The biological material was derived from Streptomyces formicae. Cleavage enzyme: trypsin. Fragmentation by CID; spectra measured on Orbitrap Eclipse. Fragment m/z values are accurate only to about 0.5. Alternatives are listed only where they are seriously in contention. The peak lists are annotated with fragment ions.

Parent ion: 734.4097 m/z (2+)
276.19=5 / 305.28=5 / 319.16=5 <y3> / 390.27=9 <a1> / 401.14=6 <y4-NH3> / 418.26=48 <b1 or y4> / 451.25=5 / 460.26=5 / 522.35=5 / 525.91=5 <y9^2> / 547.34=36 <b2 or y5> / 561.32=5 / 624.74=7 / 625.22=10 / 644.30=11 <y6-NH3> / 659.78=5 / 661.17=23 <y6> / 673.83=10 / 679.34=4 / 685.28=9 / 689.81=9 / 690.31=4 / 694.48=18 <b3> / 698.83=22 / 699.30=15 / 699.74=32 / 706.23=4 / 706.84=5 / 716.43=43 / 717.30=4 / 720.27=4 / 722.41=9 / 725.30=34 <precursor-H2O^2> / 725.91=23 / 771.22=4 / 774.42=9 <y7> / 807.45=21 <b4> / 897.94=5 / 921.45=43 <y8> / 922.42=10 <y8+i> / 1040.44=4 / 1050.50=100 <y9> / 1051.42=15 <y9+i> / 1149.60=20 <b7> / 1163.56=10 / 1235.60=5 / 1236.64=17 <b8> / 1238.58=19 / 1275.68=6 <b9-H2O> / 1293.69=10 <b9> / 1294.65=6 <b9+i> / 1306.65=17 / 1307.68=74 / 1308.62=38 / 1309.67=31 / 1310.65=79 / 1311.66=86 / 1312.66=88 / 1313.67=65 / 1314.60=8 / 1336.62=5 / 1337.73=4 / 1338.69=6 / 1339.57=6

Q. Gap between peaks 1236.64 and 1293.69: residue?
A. Delta = 57.05; match: glycine (G) (residue mass 57.02).

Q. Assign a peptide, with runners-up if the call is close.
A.
1) (+304.21)-LEFLNEVSGR, probability 0.99

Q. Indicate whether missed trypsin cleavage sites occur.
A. No, none.

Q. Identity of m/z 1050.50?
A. m/z 1050.50 is due to y9, that is, the last 9 residues (EFLNEVSGR), charge 1+.

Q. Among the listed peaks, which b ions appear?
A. b3, b4, b7, b8 and b9.